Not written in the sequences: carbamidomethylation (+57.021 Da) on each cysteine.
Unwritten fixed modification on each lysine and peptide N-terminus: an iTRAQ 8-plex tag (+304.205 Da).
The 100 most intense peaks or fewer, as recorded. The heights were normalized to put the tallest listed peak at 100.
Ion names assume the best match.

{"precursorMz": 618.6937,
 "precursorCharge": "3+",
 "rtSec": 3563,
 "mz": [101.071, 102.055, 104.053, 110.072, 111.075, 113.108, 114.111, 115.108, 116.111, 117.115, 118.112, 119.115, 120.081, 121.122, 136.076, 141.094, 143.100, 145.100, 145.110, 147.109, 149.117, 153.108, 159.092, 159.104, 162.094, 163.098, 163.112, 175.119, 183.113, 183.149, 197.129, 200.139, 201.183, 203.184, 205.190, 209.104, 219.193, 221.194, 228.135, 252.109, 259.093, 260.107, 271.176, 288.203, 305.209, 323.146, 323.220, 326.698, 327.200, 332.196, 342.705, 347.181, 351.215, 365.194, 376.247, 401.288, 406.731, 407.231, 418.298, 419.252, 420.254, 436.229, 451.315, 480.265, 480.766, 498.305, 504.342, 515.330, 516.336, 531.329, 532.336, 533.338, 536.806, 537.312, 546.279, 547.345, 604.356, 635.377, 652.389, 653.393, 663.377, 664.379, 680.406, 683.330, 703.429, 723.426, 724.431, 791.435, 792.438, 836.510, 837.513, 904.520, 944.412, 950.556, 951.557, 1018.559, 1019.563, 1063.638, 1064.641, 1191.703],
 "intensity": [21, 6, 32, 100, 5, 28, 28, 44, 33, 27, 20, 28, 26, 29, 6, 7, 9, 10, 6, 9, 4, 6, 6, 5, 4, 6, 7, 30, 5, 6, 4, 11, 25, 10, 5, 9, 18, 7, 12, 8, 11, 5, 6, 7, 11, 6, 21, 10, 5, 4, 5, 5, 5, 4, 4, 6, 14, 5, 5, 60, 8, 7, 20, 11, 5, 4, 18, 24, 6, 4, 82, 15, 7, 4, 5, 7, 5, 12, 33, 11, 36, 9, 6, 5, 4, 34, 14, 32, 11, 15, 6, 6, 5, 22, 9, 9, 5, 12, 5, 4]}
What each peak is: 175.119 (y1), 288.203 (y2), 401.288 (y3), 515.330 (y4), 652.389 (y5), 326.698 (y5(2+)), 723.426 (y6), 836.510 (y7), 950.556 (y8), 1063.638 (y9), 1191.703 (y10), 419.252 (b1), 532.336 (b2), 663.377 (b3), 791.435 (b4), 904.520 (b5), 1018.559 (b6), 271.176 (y2-NH3), 498.305 (y4-NH3), 504.342 (a2), 635.377 (a3), 200.139 (internal-LN-CO), 209.104 (internal-AH), 228.135 (internal-LN), 252.109 (internal-HN), 260.107 (internal-MQ), 323.146 (internal-AHN), 365.194 (internal-HNI), 436.229 (internal-NLAH), 101.071 (Imm-Q), 104.053 (Imm-M), 110.072 (Imm-H), 113.108 (reporter), 114.111 (reporter), 115.108 (reporter), 116.111 (reporter), 117.115 (reporter), 118.112 (reporter), 119.115 (reporter), 121.122 (reporter), 111.075 (Imm-H isotope), 327.200 (y5(2+) isotope), 420.254 (b1 isotope), 516.336 (y4 isotope), 533.338 (b2 isotope), 653.393 (y5 isotope), 664.379 (b3 isotope), 724.431 (y6 isotope), 792.438 (b4 isotope), 837.513 (y7 isotope), 951.557 (y8 isotope), 1019.563 (b6 isotope), 1064.641 (y9 isotope)
Peptide call: NLMQLNLAHNILR - confident
Elemental formula: C74[13C]7H140N25[15N]O21S; Precursor error: -1.1 ppm; Explained intensity: 73%; Backbone bonds with an ion: 12 of 12; Protein: Prolargin (PRELP, P51888); Neutral mass: 1853.059 Da

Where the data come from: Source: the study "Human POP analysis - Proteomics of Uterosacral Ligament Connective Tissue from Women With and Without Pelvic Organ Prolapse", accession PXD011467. The biological source of the sample is Homo sapiens. Sample conditions: material: uterosacral ligament connective tissue. Protease used: trypsin. Spectra from Q Exactive.